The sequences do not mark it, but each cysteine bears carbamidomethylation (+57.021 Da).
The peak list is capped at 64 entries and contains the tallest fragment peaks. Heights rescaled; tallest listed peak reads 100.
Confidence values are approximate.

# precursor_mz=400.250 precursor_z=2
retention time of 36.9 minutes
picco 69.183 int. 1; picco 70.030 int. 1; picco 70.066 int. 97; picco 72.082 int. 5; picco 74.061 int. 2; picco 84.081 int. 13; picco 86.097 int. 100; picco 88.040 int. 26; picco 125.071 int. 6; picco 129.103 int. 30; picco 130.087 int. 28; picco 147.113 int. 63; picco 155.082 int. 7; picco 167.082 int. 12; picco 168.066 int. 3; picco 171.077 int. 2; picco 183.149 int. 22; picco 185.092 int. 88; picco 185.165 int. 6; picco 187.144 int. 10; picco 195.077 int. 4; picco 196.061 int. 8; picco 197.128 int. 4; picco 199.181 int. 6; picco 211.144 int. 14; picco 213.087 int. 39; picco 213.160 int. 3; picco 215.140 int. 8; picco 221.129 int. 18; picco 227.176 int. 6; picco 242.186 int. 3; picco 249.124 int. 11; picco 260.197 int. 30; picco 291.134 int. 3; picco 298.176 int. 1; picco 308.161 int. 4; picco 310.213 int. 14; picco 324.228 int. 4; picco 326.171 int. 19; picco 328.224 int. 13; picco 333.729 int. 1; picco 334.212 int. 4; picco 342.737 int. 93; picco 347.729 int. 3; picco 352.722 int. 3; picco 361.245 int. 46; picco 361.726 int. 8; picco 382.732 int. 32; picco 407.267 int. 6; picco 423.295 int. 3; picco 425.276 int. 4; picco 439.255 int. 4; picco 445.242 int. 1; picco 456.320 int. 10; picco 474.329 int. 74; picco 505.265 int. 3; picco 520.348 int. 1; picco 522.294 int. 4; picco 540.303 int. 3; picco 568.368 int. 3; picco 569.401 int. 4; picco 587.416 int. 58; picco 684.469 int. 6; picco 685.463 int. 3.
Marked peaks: y1 147.113 | y2 260.197 | y3 361.245 | y4 474.329 | y5 587.416 | y6 684.469 | y6++ 342.737 | b2 213.087 | b3 326.171 | b4 439.255 | b5 540.303 | y1-H2O 129.103 | y1-NH3 130.087 | y2-H2O 242.186 | y4-H2O 456.320 | y5-H2O 569.401 | y6-H2O++ 333.729 | b2-H2O 195.077 | b3-H2O 308.161 | b5-H2O 522.294 | a1 88.040 | a2 185.092 | a3 298.176 | int. PL-CO 183.149 | int. LT-CO 187.144 | int. LT-H2O 197.128 | int. LL-CO 199.181 | int. PL 211.144 | int. LT 215.140 | int. LL 227.176 | int. LLT-H2O 310.213 | int. PLL 324.228 | int. LLT 328.224 | int. PLLT 425.276 | imm(P) 70.066 | imm(T) 74.061 | imm(K-NH3) 84.081 | imm(L/I) 86.097 | y6 13C 685.463
Potential peptides:
1. DPLLTIK	0.99
Explained intensity: 86%
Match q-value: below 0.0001
Protein: Uncharacterized protein (GPY51_05945, A0A6L9JHU2)
Residues whose order the peaks leave open: none

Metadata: Organism of origin: Photorhabdus laumondii. Cleaved with trypsin. The mass spectrometer used for acquisition was Q Exactive.